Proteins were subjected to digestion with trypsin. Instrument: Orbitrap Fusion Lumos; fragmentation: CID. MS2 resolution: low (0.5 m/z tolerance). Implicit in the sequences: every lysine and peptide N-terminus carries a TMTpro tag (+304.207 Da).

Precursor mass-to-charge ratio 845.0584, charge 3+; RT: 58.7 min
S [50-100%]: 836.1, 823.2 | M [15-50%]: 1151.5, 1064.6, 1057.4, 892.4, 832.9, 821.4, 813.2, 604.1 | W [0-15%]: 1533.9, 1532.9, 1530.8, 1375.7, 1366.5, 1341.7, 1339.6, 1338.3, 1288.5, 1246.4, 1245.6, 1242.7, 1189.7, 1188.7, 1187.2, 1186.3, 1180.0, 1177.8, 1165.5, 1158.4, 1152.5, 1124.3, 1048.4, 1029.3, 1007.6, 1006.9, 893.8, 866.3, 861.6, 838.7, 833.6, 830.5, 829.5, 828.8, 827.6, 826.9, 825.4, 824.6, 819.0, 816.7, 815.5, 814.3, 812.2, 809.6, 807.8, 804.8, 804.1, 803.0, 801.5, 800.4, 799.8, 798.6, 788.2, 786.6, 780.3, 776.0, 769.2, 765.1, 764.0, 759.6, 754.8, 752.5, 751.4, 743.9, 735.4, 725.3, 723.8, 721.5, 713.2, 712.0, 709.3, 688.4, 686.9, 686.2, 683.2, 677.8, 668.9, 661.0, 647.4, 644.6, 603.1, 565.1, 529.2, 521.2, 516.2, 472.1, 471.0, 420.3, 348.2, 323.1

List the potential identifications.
{"DTPPQGEESHSGDGSTLETER": "99%"}

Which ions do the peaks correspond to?
420.3: b1, 521.2: b2, 647.4: y5, 688.4: y13^2+, 735.4: b11^2+, 764.0: b12^2+, 821.4: b13^2+, 892.4: y8, 1006.9: y19^2+, 1057.4: y20^2+, 1064.6: y10, 1151.5: y11, 1152.5: y11 isotope, 1180.0: b20^2+, 1245.6: b9, 1246.4: b9 isotope, 1288.5: y12, 1375.7: y13

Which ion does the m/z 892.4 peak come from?
The identity of the m/z 892.4 peak is y8: the last 8 residues (GSTLETER), charge 1+.

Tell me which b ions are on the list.
b1, b2, b9, b11, b12, b13 and b20.

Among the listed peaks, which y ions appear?
y5, y8, y10, y11, y12, y13, y19 and y20.